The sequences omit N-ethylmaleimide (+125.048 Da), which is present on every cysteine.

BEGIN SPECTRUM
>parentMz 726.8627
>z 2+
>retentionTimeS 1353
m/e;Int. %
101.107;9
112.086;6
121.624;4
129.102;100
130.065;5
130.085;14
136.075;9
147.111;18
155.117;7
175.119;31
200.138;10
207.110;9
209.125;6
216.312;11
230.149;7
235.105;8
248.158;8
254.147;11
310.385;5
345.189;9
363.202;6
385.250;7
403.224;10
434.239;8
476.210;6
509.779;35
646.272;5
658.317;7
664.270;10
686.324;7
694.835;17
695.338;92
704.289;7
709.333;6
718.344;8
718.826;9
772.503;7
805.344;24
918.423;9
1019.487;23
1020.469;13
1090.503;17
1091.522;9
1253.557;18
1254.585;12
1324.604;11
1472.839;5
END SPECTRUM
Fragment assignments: 129.102: y1-18, 805.344: y6, 1019.487: y8, 1253.557: y10, 147.111: y1, 1090.503: y9, 130.085: y1-17, 1324.604: y11, 200.138: b2, 101.107: a1, 345.189: b3-18, 136.075: imm. Y, 918.423: y7, 718.344: p-17^2, 434.239: b4, 248.158: y2, 230.149: y2-18, 704.289: y5, 476.210: y3, 363.202: b3
Match: KAYATITNNCTK
Match probability: 99%
Modifications: only the fixed ones; Chemical formula: C62H101N17O21S; Calculated monoisotopic mass: 1451.7079 Da; Neutral mass: 1451.711 Da

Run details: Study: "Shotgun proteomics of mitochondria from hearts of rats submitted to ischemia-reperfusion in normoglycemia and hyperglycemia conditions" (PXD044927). Sample species: Rattus norvegicus. The sample: material: cardiac mitochondria; treatment: ex vivo ischemia-reperfusion; medium: hyperglycemic Krebs-Henseleit buffer. The digesting enzyme was trypsin. Analysis was carried out on Q Exactive HF.